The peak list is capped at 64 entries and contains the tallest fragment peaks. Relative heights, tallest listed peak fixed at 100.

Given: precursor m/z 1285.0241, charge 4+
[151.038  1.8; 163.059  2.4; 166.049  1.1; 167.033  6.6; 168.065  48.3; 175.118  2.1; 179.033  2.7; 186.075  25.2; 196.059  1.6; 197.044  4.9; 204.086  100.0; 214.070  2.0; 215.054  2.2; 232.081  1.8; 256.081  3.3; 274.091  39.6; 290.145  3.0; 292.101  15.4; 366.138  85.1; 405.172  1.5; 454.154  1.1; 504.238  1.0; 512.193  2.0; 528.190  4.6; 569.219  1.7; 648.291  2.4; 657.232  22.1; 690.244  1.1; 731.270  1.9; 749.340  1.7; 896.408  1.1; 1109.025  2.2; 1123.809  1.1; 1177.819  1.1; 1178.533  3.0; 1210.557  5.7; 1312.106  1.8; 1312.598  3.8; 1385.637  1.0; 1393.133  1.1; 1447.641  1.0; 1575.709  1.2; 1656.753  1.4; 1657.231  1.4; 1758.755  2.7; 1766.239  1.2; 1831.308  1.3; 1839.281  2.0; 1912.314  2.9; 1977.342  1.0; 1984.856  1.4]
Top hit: SLGSGGSVSQLFSN(+2919.04)FTGSVDDR selected as M+1
Certainty: fairly confident
Runners-up: n/a
Chemical formula: C205H327N35O116
Calculated mass: 5135.0765 Da
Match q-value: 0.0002
Precursor neutral mass: 5136.067 Da (M+1 peak)
Residues the ladder does not order: S1-N14, G17-S18
Fragment matches: 204.09: HexNAc; 366.14: HexHexNAc; 168.07: HexNAc-2H2O; 274.09: NeuAc-H2O; 186.08: HexNAc-H2O; 657.23: HexHexNAcNeuAc; 292.10: NeuAc; 1210.56: Y1^2; 528.19: Hex2HexNAc; 1312.60: Y2^2 M+1; 290.15: y2; 648.29: y6; 1109.03: Y0^2; 175.12: y1; 512.19: HexHexNAcFuc; 1312.11: Y2^2; 749.34: y7; 405.17: y3; 1393.13: Y3^2; 896.41: y8; 504.24: y4

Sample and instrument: Enzyme used for proteolysis: trypsin. The spectra were recorded with HCD fragmentation.